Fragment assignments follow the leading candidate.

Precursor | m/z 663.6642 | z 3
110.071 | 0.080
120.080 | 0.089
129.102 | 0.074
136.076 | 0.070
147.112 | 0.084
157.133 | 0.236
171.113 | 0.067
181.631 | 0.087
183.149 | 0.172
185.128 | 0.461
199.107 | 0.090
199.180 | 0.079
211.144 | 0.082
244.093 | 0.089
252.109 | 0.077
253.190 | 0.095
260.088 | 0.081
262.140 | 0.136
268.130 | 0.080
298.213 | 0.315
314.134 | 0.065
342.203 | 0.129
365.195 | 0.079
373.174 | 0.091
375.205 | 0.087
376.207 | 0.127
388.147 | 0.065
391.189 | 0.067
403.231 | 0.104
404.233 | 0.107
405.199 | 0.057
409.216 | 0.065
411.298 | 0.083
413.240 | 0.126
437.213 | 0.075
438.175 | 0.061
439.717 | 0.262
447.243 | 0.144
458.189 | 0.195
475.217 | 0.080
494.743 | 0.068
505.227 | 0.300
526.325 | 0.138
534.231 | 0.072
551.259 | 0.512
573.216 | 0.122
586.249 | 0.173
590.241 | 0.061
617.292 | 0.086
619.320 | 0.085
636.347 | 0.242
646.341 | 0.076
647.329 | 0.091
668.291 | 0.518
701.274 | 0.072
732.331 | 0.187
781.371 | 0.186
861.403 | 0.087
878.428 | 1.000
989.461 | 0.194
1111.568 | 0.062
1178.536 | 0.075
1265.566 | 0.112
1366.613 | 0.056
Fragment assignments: y1 +K (147.11) | y2 +D (262.14) | y4 +NE (505.23) | y5 +Y (668.29) | y6 +L (781.37) | y7 +P (878.43) | y7^2 (439.72) | y10 +GDQ (1178.54) | y11 +S (1265.57) | y12 +T (1366.61) | y13^2 +P (732.33) | b2 +LA (185.13) | b3 +I (298.21) | b4 +I (411.30) | b5 +D (526.33) | b11 (1111.57) | y1-18 (129.10) | y3-18 (373.17) | y7-17 (861.40) | y8-17 (989.46) | y8-18^2 (494.74) | a2 (157.13) | internal-PT-28 (171.11) | internal-PL-28 (183.15) | internal-PT (199.11) | internal-PL (211.14) | internal-DQ (244.09) | internal-SGD (260.09) | internal-DPT (314.13) | internal-IID (342.20) | internal-SGDQ (388.15) | internal-AIID (413.24) | internal-PTSGD (458.19) | internal-PTSGDQ (586.25) | internal-PLYNE (617.29) | immonium Y (136.08)
First choice: LAIIDPTSGDQPLYNEDK
Match confidence: very strong
Calculated monoisotopic mass: 1987.9739 Da; Bond coverage: 13 of 17; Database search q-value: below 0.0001; Neutral mass: 1987.971 Da

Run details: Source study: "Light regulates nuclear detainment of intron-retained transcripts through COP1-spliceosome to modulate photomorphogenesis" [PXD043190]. Sample organism: Arabidopsis thaliana. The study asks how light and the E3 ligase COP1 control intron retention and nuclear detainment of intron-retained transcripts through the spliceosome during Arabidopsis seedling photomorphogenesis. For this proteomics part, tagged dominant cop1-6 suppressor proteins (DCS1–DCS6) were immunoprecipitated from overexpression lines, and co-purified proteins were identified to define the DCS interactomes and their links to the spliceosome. Recorded for this sample: genotype: DCS2 overexpression (YFP tag); treatment: immunoprecipitation bait DCS2 (YFP tag). The peptides result from digestion with trypsin. How were the spectra acquired? On Orbitrap Fusion, using HCD.